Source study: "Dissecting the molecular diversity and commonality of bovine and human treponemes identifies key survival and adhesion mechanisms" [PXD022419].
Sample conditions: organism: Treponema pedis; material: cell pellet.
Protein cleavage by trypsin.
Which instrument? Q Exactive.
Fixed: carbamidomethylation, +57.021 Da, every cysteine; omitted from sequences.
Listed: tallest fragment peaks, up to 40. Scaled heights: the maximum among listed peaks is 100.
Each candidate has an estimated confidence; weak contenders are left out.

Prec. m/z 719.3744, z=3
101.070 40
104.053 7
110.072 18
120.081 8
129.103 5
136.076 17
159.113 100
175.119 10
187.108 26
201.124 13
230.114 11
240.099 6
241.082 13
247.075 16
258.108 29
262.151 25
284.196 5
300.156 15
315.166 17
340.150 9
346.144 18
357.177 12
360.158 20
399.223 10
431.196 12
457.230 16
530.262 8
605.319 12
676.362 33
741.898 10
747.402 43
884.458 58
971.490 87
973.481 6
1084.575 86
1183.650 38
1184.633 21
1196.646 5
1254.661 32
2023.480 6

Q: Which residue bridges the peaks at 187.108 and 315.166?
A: Between the peaks lies a gap of 128.058, matching glutamine (Q), for which the residue mass is 128.059.

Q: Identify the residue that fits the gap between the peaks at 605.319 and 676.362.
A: Between the peaks lies a gap of 71.043, matching alanine (A), for which the residue mass is 71.037.

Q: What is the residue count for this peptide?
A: 20 residues long.

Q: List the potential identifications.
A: SVQEVMDLAVISHAATLESR
Estimated confidence: confident, 99%

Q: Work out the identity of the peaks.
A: 175.12: y1 +R | 262.15: y2 +S | 605.32: y5 +TLE | 676.36: y6 +A | 747.40: y7 +A | 884.46: y8 +H | 971.49: y9 +S | 1084.58: y10 +I | 1183.65: y11 +V | 741.90: y14^2 +DLA | 187.11: b2 +SV | 315.17: b3 +Q | 159.11: a2 | 201.12: internal-IS | 230.11: internal-QE-28 | 240.10: internal-QE-18 | 247.08: internal-MD | 258.11: internal-QE | 284.20: internal-LAV | 300.16: internal-DLA | 346.14: internal-VMD | 357.18: internal-VQE | 360.16: internal-EVM | 399.22: internal-DLAV | 431.20: internal-MDLA | 101.07: immonium Q | 104.05: immonium M | 110.07: immonium H